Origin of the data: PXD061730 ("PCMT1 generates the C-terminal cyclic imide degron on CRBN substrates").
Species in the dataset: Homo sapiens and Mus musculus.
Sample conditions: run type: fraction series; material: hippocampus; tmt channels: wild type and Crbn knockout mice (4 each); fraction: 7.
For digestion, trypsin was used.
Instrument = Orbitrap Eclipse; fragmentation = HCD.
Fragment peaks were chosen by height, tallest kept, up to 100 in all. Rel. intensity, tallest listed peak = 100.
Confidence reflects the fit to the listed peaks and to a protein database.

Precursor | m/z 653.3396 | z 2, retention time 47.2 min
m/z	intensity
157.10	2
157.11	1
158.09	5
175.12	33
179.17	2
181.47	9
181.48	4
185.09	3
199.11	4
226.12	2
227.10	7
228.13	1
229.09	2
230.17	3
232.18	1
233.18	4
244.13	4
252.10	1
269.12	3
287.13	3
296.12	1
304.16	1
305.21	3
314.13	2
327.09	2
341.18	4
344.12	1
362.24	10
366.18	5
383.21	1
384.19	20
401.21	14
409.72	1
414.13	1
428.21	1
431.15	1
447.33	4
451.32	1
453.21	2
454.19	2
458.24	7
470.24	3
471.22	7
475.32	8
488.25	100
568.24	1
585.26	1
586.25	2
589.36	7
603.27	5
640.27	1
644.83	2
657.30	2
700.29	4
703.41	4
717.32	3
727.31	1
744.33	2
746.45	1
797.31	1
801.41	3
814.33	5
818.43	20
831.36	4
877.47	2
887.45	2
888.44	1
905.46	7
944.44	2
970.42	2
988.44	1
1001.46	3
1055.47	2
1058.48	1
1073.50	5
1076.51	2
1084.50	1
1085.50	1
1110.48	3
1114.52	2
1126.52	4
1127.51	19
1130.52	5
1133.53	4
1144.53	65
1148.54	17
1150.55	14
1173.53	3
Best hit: (+304.21)-GLNNDSPER, 0.99
Modified residues: a TMTpro tag on the N-terminus; Chemical formula: C47[13C]7H89N15[15N]2O20; Theoretical neutral mass: 1304.6645 Da; Backbone bonds with an ion: 8 of 8; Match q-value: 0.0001; Precursor neutral mass: 1304.665 Da; Residues whose order the peaks leave open: none
Peaks accounted for: y1 at 175.12; y2 at 304.16; y3 at 401.21; y4 at 488.25; y5 at 603.27; y6 at 717.32; y7 at 831.36; y8 at 944.44; b1 at 362.24; b2 at 475.32; b3 at 589.36; b4 at 703.41; b5 at 818.43; b6 at 905.46; y1-H2O at 157.11; y1-NH3 at 158.09; y2-NH3 at 287.13; y3-H2O at 383.21; y3-NH3 at 384.19; y4-H2O at 470.24; y4-NH3 at 471.22; y5-H2O at 585.26; y5-NH3 at 586.25; y6-NH3 at 700.29; y7-NH3 at 814.33; b5-NH3 at 801.41; b6-H2O at 887.45; b6-NH3 at 888.44; a2 at 447.33; a6 at 877.47; prec-NH3^2+ at 644.83; internal SP-CO at 157.10; internal SP at 185.09; internal PE-CO at 199.11; internal PE at 227.10; internal LN at 228.13; internal NN at 229.09; internal SPE-H2O at 296.12; internal SPE at 314.13; internal NND at 344.12; internal NNDS at 431.15; cleaved tag at 305.21